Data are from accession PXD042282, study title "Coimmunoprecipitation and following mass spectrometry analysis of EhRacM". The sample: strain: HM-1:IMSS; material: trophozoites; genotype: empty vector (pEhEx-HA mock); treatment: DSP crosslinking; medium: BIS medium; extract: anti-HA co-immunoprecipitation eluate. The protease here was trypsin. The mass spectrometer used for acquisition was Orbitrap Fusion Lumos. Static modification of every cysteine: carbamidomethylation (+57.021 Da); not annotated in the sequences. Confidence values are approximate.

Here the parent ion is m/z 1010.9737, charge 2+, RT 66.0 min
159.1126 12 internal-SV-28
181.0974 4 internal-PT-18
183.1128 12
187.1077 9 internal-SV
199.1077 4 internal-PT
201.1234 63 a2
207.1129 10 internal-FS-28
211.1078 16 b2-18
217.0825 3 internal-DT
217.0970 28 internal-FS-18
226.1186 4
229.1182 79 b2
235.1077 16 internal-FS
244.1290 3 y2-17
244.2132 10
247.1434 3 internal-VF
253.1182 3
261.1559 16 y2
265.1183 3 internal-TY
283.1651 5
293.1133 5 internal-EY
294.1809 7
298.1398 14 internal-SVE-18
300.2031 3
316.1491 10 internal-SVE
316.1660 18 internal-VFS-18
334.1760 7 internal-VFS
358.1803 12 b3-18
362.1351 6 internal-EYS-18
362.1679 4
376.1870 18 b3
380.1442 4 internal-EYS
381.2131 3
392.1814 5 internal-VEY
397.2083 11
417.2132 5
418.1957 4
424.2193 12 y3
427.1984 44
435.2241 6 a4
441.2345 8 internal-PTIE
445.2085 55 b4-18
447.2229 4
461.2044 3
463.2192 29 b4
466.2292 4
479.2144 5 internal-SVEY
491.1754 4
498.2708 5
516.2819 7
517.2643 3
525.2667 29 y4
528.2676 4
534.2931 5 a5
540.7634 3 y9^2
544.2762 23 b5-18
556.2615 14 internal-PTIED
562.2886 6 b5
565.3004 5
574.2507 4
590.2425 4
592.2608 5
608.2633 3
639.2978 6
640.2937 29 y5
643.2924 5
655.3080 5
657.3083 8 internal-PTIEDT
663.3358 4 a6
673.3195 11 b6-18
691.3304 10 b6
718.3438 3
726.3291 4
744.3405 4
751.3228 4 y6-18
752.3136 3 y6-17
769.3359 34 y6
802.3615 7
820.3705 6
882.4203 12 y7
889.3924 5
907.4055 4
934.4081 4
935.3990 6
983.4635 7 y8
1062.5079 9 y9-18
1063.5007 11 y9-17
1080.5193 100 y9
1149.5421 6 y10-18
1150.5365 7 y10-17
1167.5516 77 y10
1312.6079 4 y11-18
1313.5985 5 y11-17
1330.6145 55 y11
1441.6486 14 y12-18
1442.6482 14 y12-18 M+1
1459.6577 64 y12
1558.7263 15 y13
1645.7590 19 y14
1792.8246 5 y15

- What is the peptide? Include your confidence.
  EVFSVEYSPTIEDTYNK
Posterior probability: 99%

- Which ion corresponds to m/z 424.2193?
  The peak at m/z 424.2193 comes from y3, that is, the last 3 residues (YNK), charge 1+.

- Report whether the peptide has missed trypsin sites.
  No missed sites.

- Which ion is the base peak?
  Assignment for m/z 1080.5193: y9, i.e. the last 9 residues (PTIEDTYNK), charge 1+.

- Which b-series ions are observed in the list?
  b2, b3, b4, b5 and b6.